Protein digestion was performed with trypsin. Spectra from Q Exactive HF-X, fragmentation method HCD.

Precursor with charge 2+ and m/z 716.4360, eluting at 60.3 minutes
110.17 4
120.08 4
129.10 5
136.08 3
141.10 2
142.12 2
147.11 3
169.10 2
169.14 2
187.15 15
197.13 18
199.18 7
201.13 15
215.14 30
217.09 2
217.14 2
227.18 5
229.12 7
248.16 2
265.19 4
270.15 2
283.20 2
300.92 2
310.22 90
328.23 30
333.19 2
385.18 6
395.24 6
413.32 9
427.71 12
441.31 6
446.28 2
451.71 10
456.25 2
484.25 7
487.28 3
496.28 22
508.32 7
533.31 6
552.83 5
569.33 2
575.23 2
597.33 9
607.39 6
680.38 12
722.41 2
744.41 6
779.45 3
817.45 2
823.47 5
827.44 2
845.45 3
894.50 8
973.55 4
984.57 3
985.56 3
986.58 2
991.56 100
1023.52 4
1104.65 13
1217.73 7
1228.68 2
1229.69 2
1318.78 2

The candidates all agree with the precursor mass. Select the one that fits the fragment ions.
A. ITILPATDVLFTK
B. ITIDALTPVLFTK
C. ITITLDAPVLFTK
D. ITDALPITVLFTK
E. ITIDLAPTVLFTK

Answer: A

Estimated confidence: 0.99
Matched peaks:
  120.08 F immonium
  129.10 y1-H2O
  141.10 PA-CO internal
  147.11 y1
  169.10 PA internal
  187.15 a2
  197.13 b2-H2O
  199.18 IL-CO internal
  215.14 b2
  217.09 TD internal
  227.18 IL internal
  248.16 y2
  270.15 PAT internal
  310.22 b3-H2O
  328.23 b3
  385.18 PATD internal
  395.24 y3
  413.32 a4
  441.31 b4
  484.25 PATDV internal
  487.28 y9-H2O²⁺
  496.28 y9²⁺
  508.32 y4
  552.83 y10²⁺
  597.33 PATDVL internal
  607.39 y5
  722.41 y6
  823.47 y7
  973.55 y9-H2O
  991.56 y9
  1104.65 y10
  1217.73 y11
  1318.78 y12